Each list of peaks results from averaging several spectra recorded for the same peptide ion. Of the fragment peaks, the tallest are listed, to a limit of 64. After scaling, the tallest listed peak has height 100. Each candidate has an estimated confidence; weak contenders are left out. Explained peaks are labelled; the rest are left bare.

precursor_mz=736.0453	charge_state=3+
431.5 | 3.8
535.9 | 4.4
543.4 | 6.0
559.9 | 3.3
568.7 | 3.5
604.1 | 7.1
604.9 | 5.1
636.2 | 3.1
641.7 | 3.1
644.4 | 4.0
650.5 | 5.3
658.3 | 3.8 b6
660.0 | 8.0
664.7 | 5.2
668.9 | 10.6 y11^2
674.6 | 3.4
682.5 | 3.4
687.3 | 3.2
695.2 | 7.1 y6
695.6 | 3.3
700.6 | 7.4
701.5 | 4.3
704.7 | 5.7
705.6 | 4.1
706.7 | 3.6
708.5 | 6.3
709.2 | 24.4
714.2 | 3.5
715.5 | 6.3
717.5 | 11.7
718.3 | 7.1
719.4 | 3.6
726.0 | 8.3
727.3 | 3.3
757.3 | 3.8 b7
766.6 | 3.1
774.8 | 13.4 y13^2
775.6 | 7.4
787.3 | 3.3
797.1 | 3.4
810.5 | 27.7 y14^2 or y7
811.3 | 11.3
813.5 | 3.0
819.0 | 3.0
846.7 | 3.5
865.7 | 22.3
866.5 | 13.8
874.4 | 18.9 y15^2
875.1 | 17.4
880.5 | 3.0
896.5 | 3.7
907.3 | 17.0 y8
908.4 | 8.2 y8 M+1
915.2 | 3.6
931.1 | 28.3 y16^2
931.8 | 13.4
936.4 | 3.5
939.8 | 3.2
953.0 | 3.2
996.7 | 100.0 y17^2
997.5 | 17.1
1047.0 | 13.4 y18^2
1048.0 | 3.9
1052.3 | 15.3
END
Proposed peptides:
- LTMLQAVLEHYPDAQVSYK: 99%
PTMs: none; Elemental formula: C100H156N24O30S; Bond coverage: 9 of 18; Protein's organism: Schizosaccharomyces pombe

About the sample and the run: Sample organism: Schizosaccharomyces pombe. Fragmentation by CID. Fragment tolerance: 0.5 m/z.